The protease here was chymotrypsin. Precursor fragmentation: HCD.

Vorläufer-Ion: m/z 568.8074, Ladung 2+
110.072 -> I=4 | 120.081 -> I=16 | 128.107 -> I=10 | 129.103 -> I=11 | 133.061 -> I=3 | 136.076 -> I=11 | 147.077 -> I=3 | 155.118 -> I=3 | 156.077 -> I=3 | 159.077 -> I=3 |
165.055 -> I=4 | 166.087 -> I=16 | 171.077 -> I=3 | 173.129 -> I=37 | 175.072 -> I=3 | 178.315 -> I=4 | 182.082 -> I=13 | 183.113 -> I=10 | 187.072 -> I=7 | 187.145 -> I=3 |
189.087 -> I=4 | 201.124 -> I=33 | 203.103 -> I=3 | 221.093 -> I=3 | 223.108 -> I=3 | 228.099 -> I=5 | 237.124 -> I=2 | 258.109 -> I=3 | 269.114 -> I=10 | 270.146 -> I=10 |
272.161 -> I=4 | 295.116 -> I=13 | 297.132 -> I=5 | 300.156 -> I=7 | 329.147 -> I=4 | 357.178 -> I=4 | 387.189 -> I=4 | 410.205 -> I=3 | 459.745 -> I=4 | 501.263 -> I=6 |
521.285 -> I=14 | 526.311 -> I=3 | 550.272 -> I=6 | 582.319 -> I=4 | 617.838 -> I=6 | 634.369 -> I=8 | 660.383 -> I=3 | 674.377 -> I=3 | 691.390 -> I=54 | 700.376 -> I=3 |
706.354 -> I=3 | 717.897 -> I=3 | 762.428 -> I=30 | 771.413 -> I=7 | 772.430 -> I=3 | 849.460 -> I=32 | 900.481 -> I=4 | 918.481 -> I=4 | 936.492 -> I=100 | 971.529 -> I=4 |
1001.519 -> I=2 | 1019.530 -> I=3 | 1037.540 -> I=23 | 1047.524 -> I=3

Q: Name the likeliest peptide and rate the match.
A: VTSSAGIRQAF - 0.99

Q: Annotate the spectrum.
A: 120.081 = imm. F | 147.077 = internal SS-CO | 159.077 = internal SA | 166.087 = y1 | 171.077 = internal TS-H2O | 173.129 = a2 | 175.072 = internal SS | 183.113 = b2-H2O | 189.087 = internal TS | 201.124 = b2 | 237.124 = y2 | 270.146 = b3-H2O | 357.178 = b4-H2O | 459.745 = y9-H2O^2 | 521.285 = y4 | 634.369 = y5 | 691.390 = y6 | 762.428 = y7 | 772.430 = b8 | 849.460 = y8 | 918.481 = y9-H2O | 936.492 = y9 | 971.529 = b10 | 1019.530 = y10-H2O | 1037.540 = y10

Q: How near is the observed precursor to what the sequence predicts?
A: That is an error of +1.5 ppm, since the calculated m/z is 568.8066.